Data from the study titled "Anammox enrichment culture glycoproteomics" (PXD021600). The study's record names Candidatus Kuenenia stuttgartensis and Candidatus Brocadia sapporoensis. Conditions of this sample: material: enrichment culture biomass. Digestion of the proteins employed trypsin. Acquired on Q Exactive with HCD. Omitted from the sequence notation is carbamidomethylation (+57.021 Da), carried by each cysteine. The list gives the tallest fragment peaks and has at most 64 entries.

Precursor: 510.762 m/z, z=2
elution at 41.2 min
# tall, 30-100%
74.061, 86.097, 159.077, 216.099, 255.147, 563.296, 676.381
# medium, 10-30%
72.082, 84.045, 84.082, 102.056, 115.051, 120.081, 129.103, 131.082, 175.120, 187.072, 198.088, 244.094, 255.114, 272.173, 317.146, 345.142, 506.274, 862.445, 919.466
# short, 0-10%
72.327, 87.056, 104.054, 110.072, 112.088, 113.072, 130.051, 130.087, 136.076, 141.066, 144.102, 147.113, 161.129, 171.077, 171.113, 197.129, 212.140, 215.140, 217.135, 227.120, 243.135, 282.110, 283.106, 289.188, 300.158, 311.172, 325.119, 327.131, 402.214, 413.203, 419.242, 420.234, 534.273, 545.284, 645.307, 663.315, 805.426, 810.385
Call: TGGELGSFPR
Reliability: almost certain, 99%
Modifications: none | Share of listed intensity explained: 79% | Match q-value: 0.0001 | Precursor neutral mass: 1019.509 Da | Stretches of unproven order: none
What each peak is: 74.061 a1; 84.045 E-H2O immonium; 86.097 L/I immonium; 87.056 int(GG-CO); 102.056 E immonium; 112.088 R-NH3 immonium; 115.051 int(GG); 120.081 F immonium; 131.082 a2; 141.066 b2-H2O; 159.077 b2; 171.113 int(LG); 175.120 y1; 187.072 int(GE); 198.088 b3-H2O; 215.140 int(EL-CO); 216.099 b3; 243.135 int(EL); 244.094 int(GGE); 255.147 y2-NH3; 272.173 y2; 300.158 int(GEL); 317.146 a4; 327.131 b4-H2O; 345.142 b4; 402.214 y3-NH3; 419.242 y3; 506.274 y4; 545.284 y5-H2O; 563.296 y5; 676.381 y6; 805.426 y7; 862.445 y8; 919.466 y9